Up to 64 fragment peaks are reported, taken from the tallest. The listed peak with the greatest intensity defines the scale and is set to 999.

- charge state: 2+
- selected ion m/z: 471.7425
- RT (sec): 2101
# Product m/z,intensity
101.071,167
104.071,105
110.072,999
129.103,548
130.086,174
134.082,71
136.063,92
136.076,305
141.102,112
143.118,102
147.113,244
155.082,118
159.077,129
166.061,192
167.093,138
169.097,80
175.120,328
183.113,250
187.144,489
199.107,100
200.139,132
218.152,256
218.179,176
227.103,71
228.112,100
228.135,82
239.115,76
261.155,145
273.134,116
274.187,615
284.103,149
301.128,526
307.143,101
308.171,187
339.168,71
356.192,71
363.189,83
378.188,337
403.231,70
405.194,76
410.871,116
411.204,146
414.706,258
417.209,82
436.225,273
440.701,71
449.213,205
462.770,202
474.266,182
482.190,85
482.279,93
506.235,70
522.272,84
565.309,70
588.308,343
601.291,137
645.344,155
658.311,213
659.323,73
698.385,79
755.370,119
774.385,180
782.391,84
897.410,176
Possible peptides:
#1 APEYLH[Carbamidomethyl]R (prob. 0.70)
Peak annotations: 110.072 is imm. H | 136.076 is imm. Y | 141.102 is a2 | 169.097 is b2 | 175.120 is y1 | 436.225 is y6++ | 482.279 is y3 | 645.344 is y4 | 774.385 is y5

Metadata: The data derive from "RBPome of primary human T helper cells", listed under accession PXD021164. The sample derives from Homo sapiens. The sample: material: induced regulatory CD4+ T cells; treatment: UV crosslinking; extract: oligo-dT RNA interactome capture eluate, RNase treated. Digest: trypsin. Mass spectrometer: Q Exactive HF. Fragmentation method: HCD.